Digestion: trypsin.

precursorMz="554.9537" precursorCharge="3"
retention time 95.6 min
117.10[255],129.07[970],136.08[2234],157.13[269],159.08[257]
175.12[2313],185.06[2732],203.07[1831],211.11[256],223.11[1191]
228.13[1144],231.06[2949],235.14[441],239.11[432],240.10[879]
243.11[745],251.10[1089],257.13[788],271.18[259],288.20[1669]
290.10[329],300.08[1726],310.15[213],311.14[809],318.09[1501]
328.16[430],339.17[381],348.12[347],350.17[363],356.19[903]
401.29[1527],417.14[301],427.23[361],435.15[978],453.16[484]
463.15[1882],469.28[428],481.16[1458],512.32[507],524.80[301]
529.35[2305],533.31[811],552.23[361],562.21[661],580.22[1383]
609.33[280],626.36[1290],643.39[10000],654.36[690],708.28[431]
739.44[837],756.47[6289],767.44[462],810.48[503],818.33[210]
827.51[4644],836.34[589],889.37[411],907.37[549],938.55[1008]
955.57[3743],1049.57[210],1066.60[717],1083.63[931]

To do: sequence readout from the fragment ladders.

The 3+ precursor ion, m/z 554.9537, has neutral mass 1661.839 Da.

In the y series, reading runs from the C-terminus and begins at water plus a proton (19.018):
y1 175.12: +156.10 = R
y2 288.20: +113.08 = L/I
y3 401.29: +113.09 = L/I
y4 529.35: +128.06 = Q
y5 643.39: +114.04 = N
y6 756.47: +113.08 = L/I
y7 827.51: +71.04 = A
y8 955.57: +128.06 = Q
y9 1083.63: +128.06 = Q
MH+ minus the last y ion: 579.22 = residues not identified by this step

Here is the b series, read from the N-terminus and starting from a proton (1.007):
b2 231.06: +230.05 = a mass that would fit D + D
b3 318.09: +87.03 = S
b4 481.16: +163.07 = Y
b5 580.22: +99.06 = V
b6 708.28: +128.06 = Q
b7 836.34: +128.06 = Q
b8 907.37: +71.03 = A

What the steps support is [230.05]SYVQQALNQLLR; they leave the rest open. L is written for L/I.

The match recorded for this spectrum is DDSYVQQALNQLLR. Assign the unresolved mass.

230.05: DD, 230.054 by calculation
Its calculated mass is 1661.837 Da, and the precursor gives 1661.839.

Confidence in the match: 99%
What each peak is: 175.12 is y1 | 288.20 is y2 | 401.29 is y3 | 529.35 is y4 | 643.39 is y5 | 756.47 is y6 | 827.51 is y7 | 955.57 is y8 | 1083.63 is y9 | 231.06 is b2 | 318.09 is b3 | 481.16 is b4 | 580.22 is b5 | 708.28 is b6 | 836.34 is b7 | 907.37 is b8 | 271.18 is y2-17 | 512.32 is y4-17 | 626.36 is y5-17 | 739.44 is y6-17 | 810.48 is y7-17 | 938.55 is y8-17 | 1066.60 is y9-17 | 300.08 is b3-18 | 463.15 is b4-18 | 562.21 is b5-18 | 818.33 is b7-18 | 889.37 is b8-18 | 203.07 is a2 | 290.10 is a3 | 453.16 is a4 | 552.23 is a5 | 223.11 is int(SY-28) | 228.13 is int(VQ) | 243.11 is int(NQ) | 251.10 is int(SY) | 257.13 is int(QQ) | 328.16 is int(QQA) | 350.17 is int(SYV) | 356.19 is int(VQQ) | 427.23 is int(VQQA) | 469.28 is int(LNQL) | 136.08 is imm Y